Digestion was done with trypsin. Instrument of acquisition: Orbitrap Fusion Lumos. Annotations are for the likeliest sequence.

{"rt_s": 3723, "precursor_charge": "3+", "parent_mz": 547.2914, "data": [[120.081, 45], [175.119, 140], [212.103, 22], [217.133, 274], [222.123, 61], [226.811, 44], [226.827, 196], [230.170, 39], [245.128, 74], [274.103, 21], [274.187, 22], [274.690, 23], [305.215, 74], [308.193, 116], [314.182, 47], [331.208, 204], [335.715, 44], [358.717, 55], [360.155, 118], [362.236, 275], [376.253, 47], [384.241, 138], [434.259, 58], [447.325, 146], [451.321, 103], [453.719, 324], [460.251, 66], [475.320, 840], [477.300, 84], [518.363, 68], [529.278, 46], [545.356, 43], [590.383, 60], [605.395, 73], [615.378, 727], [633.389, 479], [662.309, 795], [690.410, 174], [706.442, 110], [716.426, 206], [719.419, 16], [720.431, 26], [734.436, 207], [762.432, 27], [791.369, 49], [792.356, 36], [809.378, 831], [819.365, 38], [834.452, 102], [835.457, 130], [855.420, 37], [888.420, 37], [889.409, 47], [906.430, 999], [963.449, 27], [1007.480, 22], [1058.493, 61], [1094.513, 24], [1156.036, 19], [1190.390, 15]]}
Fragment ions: {"y1+ +R": 175.12, "y2+ +V": 274.19, "y3+ +G": 331.21, "y4+ +E": 460.25, "y6+ +DS": 662.31, "y7+ +F": 809.38, "y8+ +P": 906.43, "y8++": 453.72, "y9+ +T": 1007.48, "y10+ +S": 1094.51, "b1+ +[TMTpro]-G": 362.24, "b2+ +L": 475.32, "b4+ +AS": 633.39, "b5+ +T": 734.44, "y3-NH3+": 314.18, "y7-H2O+": 791.37, "y7-NH3+": 792.36, "y8-H2O+": 888.42, "y8-NH3+": 889.41, "b4-H2O+": 615.38, "b5-H2O+": 716.43, "a2+": 447.33, "a3+": 518.36, "a4+": 605.40, "a5+": 706.44, "internal PF-CO": 217.13, "internal PF": 245.13, "internal SEG": 274.10, "internal PFD": 360.16, "F immonium": 120.08, "cleaved tag": 305.22}
Peptide candidates:
1. [TMTpro]-GLASTPFDSEGVR	99%
Mods: a TMTpro tag on the N-terminus
Formula: C65[13C]7H115N17[15N]2O24
Matched intensity: 80%
Cleavages seen: 11 of 12
Observed mass: 1638.852 Da